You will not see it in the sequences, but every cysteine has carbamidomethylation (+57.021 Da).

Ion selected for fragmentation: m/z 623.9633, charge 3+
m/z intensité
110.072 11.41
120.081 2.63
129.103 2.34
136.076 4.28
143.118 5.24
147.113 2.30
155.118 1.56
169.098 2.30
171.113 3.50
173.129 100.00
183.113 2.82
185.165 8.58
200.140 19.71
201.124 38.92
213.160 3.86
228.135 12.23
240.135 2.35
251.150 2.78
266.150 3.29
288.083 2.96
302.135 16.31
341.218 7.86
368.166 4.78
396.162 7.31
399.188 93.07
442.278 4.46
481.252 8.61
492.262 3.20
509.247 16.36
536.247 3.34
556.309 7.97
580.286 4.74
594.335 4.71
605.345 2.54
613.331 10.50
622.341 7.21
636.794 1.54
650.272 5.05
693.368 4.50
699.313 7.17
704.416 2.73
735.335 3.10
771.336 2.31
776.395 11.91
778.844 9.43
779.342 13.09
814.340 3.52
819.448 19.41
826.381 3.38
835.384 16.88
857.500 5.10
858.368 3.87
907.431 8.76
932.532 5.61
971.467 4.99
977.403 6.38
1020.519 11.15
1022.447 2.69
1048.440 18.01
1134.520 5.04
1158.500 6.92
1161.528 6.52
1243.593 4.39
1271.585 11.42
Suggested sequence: SLLSGNHIAYDYHPPAD - 0.99
Calculated monoisotopic mass: 1868.8693 Da | Precursor error: -0.7 ppm | Explained intensity: 58% | Protein's organism: Homo sapiens | Residues the ladder does not order: S1-L2, G5-H7, P15-D17
Fragment assignments: imm(H) (110.072), imm(Y) (136.076), int PA (169.098), a2+ (173.129), b2-H2O+ (183.113), b2+ (201.124), int HI (251.150), int PPA (266.150), y3+ (302.135), int SGNH (396.162), y4+ (399.188), y5+ (536.247), y6+ (699.313), y13++ (735.335), y14++ (778.844), y14++ M+1 (779.342), y7+ (814.340), y15-H2O++ (826.381), y15++ (835.384), y8+ (977.403), y9+ (1048.440), y10+ (1161.528)

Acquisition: The biological material was derived from Homo sapiens. Fragmentation was done with HCD.